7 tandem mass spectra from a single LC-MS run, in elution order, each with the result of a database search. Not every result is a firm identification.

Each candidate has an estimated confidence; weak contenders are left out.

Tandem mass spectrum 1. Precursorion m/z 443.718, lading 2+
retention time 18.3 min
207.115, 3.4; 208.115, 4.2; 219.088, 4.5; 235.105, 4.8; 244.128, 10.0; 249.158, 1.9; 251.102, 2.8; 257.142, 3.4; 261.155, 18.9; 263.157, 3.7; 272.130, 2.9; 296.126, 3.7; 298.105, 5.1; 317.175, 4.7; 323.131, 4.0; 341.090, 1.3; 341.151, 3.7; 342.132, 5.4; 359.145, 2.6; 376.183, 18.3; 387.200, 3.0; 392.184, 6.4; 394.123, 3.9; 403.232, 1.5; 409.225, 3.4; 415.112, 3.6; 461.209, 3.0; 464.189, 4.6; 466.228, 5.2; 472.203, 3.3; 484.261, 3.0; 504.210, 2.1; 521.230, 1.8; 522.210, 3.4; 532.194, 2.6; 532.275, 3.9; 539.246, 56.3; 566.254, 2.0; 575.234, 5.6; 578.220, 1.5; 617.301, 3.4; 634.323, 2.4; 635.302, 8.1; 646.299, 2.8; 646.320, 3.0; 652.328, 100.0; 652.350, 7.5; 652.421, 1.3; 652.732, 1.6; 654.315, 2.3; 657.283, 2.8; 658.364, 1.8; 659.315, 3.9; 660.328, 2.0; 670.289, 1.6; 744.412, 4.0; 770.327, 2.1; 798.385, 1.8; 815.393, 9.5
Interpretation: AYLYDNK
Conf.: 99%
Chemical formula: C41H59N9O13; Organism: Flavobacterium johnsoniae; Observed mass: 885.421 Da
Fragment annotation:
a2 207.115
b2 235.105
y2-NH3 244.128
y2 261.155
y3 376.183
internal LYD 392.184
y4-H2O 521.230
y4 539.246
y5-H2O 634.323
y5-NH3 635.302
y5 652.328
y6 815.393

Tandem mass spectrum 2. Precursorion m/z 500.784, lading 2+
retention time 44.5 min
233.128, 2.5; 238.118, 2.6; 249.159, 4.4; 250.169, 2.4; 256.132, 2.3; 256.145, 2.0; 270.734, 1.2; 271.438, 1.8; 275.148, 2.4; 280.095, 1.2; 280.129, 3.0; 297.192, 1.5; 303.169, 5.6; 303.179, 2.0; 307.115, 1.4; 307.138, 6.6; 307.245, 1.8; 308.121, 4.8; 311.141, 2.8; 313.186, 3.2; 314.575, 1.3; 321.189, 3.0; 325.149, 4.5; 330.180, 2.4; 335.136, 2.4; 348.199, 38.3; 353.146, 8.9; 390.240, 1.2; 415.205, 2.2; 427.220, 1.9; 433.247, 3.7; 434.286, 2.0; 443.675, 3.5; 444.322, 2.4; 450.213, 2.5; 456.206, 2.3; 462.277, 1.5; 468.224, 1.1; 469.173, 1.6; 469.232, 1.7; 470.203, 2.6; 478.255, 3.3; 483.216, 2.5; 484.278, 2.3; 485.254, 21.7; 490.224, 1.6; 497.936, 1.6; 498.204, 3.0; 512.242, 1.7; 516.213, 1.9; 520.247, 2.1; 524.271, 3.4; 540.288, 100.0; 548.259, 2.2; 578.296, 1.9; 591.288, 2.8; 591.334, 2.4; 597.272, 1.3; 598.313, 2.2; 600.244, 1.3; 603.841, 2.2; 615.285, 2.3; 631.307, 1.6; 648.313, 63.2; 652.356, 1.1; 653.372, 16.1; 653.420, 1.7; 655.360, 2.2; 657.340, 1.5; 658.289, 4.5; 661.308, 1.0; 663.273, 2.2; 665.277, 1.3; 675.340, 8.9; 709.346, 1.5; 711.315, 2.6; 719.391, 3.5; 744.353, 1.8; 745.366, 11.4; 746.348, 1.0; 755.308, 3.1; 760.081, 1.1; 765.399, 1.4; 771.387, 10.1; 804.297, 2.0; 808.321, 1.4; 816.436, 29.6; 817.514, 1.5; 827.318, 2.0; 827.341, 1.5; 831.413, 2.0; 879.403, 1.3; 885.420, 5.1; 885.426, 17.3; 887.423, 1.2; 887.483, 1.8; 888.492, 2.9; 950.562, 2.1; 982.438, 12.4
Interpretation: LAYLPNPGR
Conf.: 98%
Chemical formula: C46H73N13O12; Organism: Flavobacterium johnsoniae; Observed mass: 999.553 Da
Fragment annotation:
b3-H2O 330.180
y5 540.288
y6 653.372
y7 816.436
y8 887.483

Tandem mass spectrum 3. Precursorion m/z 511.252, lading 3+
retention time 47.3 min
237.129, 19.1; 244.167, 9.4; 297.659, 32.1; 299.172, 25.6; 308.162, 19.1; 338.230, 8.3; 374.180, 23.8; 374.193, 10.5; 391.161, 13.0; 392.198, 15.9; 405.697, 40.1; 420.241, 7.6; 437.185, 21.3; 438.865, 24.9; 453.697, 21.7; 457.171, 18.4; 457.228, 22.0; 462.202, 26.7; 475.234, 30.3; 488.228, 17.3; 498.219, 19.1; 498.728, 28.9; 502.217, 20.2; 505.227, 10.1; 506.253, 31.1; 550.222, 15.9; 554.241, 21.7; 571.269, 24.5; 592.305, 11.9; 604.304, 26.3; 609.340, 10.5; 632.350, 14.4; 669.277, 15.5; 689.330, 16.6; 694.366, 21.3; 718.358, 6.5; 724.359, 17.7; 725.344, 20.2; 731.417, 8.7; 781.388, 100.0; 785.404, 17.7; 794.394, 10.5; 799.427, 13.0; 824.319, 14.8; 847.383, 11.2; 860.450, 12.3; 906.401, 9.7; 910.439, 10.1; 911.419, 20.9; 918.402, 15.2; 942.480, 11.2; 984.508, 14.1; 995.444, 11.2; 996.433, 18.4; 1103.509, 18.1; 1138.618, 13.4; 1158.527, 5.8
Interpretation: VHHTFEGDAFFPK
Conf.: 95%
Chemical formula: C73H98N18O19; Organism: Flavobacterium johnsoniae; Observed mass: 1530.734 Da
Fragment annotation:
y2 244.167
b3 374.193
internal GDAF 391.161
internal FFP 392.198
b4-H2O 457.228
b8++ 462.202
b4 475.234
y10-NH3++ 571.269
y5-NH3 592.305
b5-H2O 604.304
y5 609.340
y6 724.359
y7 781.388
y8 910.439
y10 1158.527

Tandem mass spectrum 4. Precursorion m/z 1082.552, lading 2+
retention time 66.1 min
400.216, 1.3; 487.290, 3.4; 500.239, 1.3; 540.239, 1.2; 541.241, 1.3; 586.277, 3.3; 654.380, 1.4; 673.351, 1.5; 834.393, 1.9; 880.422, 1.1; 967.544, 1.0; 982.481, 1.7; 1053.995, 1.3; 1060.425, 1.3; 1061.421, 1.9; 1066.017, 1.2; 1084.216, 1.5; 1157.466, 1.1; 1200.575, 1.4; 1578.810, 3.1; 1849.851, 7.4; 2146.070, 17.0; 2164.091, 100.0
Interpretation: QLTQDPWTDITSKYPVGSK
Conf.: 60%
Other possibilities: something else, probability 40%
Observed mass: 2163.089 Da
Fragment annotation:
y5 487.290
b5 586.277
y14 1578.810
precursor 2164.091

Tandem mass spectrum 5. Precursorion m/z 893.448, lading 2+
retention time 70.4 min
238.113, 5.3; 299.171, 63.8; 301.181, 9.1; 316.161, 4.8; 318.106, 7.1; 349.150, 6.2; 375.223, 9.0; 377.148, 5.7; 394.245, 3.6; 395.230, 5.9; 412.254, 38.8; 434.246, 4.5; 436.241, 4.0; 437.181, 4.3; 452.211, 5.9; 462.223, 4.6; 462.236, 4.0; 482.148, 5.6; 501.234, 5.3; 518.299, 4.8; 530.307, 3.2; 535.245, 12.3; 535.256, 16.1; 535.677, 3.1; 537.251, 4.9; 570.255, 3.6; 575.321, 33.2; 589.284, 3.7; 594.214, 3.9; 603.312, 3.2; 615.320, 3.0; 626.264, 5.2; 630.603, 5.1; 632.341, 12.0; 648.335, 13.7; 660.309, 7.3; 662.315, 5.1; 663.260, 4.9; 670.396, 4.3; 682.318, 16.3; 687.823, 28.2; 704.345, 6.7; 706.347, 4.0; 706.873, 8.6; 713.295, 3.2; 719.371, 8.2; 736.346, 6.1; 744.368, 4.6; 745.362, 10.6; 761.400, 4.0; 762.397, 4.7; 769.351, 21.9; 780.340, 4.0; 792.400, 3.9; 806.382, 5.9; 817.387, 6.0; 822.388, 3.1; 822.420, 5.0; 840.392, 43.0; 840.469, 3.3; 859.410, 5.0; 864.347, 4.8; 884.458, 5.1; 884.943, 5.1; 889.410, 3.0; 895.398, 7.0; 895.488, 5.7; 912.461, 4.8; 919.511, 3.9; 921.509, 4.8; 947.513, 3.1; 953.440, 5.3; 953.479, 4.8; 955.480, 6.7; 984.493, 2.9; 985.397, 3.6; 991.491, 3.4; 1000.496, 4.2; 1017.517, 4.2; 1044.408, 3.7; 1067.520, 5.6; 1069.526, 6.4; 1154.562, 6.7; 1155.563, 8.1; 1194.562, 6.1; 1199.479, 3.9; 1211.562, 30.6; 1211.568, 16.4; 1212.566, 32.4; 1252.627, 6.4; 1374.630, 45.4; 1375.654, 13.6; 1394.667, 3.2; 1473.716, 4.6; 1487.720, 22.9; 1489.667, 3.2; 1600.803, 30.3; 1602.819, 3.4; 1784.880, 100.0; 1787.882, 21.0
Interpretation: NAIIYGSNLASFC[Carbamidomethyl]VEK
Conf.: 99%
Chemical formula: C79H124N20O25S; Observed mass: 1784.881 Da
Fragment annotation:
b3 299.171
y3 375.223
b4-H2O 394.245
b4-NH3 395.230
b4 412.254
y4 535.256
b5 575.321
b6-NH3 615.320
b6 632.341
y5 682.318
y12++ 687.823
b7 719.371
y13++ 744.368
y6 769.351
y14-NH3++ 792.400
y7-H2O 822.388
y7 840.392
precursor-H2O++ 884.458
precursor-NH3++ 884.943
y8 953.479
b10-NH3 1000.496
b10 1017.517
y9 1067.520
y10 1154.562
y10 13C 1155.563
y11-NH3 1194.562
y11 1211.568
y12 1374.630
b13-NH3 1394.667
y13 1487.720
y14 1600.803

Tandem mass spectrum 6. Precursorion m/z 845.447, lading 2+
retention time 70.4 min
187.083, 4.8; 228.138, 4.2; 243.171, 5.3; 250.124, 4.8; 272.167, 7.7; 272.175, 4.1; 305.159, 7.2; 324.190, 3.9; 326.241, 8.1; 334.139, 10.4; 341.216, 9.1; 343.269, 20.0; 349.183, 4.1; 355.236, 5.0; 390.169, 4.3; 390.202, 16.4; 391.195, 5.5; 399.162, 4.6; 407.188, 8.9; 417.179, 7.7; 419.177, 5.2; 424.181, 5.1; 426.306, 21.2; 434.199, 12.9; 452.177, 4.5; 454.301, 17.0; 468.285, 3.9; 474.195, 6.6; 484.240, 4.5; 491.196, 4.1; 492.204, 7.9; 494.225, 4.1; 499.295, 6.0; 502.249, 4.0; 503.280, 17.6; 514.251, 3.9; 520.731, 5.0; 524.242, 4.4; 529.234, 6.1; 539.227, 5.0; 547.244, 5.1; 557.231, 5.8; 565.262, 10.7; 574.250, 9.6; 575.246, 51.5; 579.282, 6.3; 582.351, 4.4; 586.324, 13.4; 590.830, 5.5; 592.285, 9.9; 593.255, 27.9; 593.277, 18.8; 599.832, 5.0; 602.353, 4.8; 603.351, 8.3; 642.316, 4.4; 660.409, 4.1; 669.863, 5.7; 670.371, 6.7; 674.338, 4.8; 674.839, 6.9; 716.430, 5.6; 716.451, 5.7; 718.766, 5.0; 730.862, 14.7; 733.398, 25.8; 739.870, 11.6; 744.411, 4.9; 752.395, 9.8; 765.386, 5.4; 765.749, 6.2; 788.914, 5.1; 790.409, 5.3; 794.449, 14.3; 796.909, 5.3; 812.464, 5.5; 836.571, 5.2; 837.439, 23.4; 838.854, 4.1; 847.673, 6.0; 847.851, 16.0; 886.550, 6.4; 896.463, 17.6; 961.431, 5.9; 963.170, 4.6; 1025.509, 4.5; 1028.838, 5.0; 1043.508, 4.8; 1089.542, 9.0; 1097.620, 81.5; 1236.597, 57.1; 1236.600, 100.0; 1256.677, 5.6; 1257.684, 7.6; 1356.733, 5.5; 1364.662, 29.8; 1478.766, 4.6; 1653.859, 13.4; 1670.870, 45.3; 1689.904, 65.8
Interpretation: IVLQPNEYFSQVPR
Conf.: 99%
Chemical formula: C78H120N20O22; Organism: Flavobacterium johnsoniae; Observed mass: 1688.879 Da
Fragment annotation:
y2 272.175
b3 326.241
internal VLQ 341.216
a4 426.306
b4 454.301
y4 499.295
y5 586.324
y12-NH3++ 730.862
y6 733.398
y13++ 788.914
b7 794.449
y7 896.463
y8 1025.509
y10 1236.600
y11 1364.662
precursor 1689.904
Probably mixed in: ANFTGTPDGLIVIENK/2 at m/z 844.94, with y4 503.280, y5 602.353, y10 1097.620, y13 1356.733

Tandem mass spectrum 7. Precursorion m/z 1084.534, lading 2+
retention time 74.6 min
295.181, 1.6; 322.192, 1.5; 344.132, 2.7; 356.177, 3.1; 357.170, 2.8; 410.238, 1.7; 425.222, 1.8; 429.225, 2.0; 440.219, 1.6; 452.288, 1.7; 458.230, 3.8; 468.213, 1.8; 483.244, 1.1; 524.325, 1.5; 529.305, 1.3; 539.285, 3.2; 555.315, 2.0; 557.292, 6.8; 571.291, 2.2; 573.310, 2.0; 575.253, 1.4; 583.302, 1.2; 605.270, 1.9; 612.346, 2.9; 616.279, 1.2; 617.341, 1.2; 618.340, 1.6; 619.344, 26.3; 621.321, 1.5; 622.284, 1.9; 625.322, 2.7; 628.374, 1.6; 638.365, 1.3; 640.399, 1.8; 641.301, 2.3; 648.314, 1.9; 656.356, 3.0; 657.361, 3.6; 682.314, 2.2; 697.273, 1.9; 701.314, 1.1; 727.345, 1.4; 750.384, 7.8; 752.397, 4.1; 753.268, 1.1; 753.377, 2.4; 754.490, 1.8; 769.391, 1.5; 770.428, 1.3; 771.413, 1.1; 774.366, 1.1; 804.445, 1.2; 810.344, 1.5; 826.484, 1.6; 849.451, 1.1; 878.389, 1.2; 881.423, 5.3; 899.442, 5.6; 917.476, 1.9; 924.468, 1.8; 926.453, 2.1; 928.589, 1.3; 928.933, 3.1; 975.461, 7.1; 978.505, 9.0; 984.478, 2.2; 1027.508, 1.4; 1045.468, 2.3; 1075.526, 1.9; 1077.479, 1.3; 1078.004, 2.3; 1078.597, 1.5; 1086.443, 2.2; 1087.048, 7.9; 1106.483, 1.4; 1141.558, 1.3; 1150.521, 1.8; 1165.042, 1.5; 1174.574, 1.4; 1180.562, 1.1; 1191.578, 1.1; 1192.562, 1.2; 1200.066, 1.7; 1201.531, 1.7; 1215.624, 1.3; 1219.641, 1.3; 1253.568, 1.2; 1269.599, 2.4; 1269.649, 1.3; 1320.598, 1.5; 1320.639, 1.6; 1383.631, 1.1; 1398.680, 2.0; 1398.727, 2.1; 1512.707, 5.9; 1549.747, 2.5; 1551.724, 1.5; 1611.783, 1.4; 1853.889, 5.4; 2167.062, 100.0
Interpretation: VTLDQVNEQYEVMPEVFK
Conf.: 99%
Chemical formula: C97H150N22O32S; Organism: Flavobacterium johnsoniae; Observed mass: 2167.053 Da
Fragment annotation:
b5-H2O 539.285
b5 557.292
y9++ 571.291
y5 619.344
b6 656.356
y6 750.384
b7-H2O 752.397
b7-NH3 753.377
y7 849.451
b8-H2O 881.423
b8 899.442
y16-H2O++ 975.461
y8 978.505
y16++ 984.478
b9 1027.508
precursor-H2O++ 1075.526
y9 1141.558
y10 1269.599
y11 1398.680
y12 1512.707
b13 1549.747
y13 1611.783

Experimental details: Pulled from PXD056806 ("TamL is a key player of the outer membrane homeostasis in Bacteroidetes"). In terms of species, the sample is from Flavobacterium johnsoniae. Experimental condition: medium: CYE medium. Peptides were produced with trypsin as the protease. Acquisition instrument: timsTOF Pro.